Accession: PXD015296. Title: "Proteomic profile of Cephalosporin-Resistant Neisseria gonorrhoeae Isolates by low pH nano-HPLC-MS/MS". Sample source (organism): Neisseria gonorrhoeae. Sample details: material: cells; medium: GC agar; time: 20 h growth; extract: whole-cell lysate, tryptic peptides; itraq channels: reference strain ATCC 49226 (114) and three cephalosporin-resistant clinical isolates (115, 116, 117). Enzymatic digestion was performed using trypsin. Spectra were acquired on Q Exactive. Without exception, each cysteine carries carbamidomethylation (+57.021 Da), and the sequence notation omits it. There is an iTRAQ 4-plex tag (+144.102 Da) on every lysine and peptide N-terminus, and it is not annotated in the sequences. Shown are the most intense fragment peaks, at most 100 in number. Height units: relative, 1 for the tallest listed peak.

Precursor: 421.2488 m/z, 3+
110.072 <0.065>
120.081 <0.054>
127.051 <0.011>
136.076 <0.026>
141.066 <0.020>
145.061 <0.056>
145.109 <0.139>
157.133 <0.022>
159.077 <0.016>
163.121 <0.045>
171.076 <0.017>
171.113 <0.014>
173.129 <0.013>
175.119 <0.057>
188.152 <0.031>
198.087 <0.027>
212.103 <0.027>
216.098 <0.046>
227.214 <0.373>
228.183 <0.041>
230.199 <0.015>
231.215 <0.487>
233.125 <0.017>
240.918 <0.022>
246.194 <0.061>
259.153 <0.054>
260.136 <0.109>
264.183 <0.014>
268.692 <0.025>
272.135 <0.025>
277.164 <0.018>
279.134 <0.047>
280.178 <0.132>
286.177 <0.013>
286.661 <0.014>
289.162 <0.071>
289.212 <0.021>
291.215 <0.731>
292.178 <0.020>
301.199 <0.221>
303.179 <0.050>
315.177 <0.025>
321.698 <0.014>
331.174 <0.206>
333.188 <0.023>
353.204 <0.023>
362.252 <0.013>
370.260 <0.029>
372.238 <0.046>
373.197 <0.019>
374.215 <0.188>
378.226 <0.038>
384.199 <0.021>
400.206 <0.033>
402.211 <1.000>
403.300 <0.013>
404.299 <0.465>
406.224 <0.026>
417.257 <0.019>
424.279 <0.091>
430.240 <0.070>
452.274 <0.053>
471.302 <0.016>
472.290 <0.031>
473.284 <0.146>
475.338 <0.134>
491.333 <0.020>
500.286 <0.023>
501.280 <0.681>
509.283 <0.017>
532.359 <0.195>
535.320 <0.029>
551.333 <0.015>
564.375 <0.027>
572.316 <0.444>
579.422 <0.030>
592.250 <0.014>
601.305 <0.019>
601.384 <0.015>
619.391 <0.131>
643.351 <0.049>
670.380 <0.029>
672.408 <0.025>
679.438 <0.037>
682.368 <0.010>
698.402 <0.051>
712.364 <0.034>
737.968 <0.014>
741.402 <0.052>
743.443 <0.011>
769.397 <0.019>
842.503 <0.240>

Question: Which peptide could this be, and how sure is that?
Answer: DAAVAASGALK
Confidence: confident, 99%

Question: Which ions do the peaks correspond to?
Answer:
402.211: b(3)
291.215: y(1)
501.280: b(4)
404.299: y(2)
572.316: b(5)
331.174: b(2)
532.359: y(4)
374.215: a(3)
473.284: a(4)
145.109: intact tag
475.338: y(3)
619.391: y(5)
260.136: b(1)
145.061: int. SG
303.179: a(2)
643.351: b(6)
216.098: int. ASG
198.087: int. ASG-H2O
384.199: b(3)-H2O
141.066: int. AS-H2O
769.397: b(8)-H2O
159.077: int. AS
601.384: y(5)-H2O
171.113: int. AV
127.051: int. SG-H2O

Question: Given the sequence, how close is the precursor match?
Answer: A theoretical m/z of 421.2500 puts the error at -2.8 ppm.

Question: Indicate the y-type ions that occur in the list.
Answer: y1, y2, y3, y4 and y5.